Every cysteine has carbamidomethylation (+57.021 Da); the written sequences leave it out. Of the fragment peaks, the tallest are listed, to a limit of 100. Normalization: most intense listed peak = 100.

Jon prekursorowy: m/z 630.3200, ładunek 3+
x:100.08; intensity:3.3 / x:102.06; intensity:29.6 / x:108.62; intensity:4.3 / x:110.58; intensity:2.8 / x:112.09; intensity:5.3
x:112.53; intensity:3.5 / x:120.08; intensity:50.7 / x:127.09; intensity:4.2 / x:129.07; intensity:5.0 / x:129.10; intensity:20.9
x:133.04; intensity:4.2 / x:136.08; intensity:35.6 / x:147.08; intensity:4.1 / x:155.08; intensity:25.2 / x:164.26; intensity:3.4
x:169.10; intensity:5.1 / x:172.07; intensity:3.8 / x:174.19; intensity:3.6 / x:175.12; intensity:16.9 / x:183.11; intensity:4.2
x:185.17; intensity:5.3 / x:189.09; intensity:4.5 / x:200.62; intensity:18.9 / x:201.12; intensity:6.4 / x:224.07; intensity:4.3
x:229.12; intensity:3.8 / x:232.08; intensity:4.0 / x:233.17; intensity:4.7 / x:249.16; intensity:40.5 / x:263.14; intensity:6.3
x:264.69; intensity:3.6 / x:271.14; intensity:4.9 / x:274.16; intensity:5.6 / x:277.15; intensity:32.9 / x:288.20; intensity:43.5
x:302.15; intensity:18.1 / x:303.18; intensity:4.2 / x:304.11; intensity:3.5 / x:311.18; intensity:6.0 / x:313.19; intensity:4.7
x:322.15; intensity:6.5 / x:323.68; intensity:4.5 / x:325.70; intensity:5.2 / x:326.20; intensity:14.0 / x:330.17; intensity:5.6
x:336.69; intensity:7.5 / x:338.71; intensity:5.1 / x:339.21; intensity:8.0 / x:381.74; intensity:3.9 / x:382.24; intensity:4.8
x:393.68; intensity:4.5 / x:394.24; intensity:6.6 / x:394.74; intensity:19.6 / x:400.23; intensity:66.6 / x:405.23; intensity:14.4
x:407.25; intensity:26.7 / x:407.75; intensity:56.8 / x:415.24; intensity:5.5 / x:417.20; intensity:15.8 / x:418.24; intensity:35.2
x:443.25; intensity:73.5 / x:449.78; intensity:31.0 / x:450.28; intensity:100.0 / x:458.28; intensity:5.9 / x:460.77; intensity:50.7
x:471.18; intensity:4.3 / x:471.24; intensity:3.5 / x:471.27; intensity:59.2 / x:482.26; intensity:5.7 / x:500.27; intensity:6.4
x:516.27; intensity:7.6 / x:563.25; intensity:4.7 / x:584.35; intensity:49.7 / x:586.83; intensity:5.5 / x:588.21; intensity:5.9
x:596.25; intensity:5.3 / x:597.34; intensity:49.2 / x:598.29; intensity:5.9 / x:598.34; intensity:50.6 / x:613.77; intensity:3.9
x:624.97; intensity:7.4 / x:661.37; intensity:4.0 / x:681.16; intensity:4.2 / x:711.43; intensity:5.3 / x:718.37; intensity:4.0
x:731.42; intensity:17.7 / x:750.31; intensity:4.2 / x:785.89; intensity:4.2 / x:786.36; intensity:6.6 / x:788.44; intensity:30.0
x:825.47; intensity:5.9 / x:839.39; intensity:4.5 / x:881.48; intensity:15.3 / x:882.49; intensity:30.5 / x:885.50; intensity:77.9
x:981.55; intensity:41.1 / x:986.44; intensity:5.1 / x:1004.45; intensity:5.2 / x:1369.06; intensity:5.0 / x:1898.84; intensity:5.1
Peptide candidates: {"TSLDVSNSAEPGFLAPGAR": "99%"}
Modifications: none
Elemental formula: C81H129N23O29
Calculated monoisotopic mass: 1887.9327 Da
Precursor error: +2.9 ppm
Matched intensity: 36%
Neutral mass: 1887.938 Da
Peak annotations: y1 (175.12); y3 (303.18); y4 (400.23); y4^2 (200.62); y5 (471.27); y6 (584.35); y7 (731.42); y8 (788.44); y9 (885.50); y9^2 (443.25); b2 (189.09); b4 (417.20); b5 (516.27); b10 (1004.45); b8-H2O (786.36); b10-H2O (986.44); int PGF (302.15); int PGFL (415.24); imm E (102.06); imm R-NH3 (112.09); imm F (120.08)

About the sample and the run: The origin of the sample is Homo sapiens. Experimental condition: strain: K562; material: cytoplasmic fraction; extract: total protein; method: nanoLC-MS/MS Q Exactive Plus, data-dependent. Enzyme used for proteolysis: trypsin. Fragmentation: HCD.